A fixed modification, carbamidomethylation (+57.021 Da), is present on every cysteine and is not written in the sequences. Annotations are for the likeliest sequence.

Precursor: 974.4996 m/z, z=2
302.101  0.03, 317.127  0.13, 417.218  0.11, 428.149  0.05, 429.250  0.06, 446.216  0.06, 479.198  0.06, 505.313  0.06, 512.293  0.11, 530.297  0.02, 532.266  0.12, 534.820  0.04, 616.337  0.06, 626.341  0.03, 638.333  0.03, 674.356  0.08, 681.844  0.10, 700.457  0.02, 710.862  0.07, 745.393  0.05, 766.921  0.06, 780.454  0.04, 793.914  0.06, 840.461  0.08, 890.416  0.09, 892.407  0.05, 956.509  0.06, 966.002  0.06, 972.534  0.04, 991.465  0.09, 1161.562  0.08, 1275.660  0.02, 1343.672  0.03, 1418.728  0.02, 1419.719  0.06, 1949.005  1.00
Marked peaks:
417.218	b4
512.293	b5-H2O
530.297	b5
532.266	y4
674.356	b7
840.461	b9-H2O
890.416	y7
966.002	parent-NH3++
991.465	y8
1161.562	y10
1343.672	y12-H2O
Peptide: TLMALGSLAVTKN[Deamidated]DGHYR
ID confidence: 85%
Molecular formula: C84H138N24O27S
Monoisotopic mass: 1946.9884 Da
Error: -1.9 ppm
Explained intensity: 28%
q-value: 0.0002
Protein match: Transgelin (TAGLN, Q01995)
Order taken from the database: T1-A4, G6-S7, A9-V10, K12-D14, G15-R18

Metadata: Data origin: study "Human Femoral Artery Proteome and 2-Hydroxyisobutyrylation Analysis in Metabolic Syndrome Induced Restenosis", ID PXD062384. The analysed material came from Homo sapiens. The sample was digested using trypsin. Instrument for these spectra: timsTOF Pro. The software merged each recognised isotope cluster into one peak at charge 1.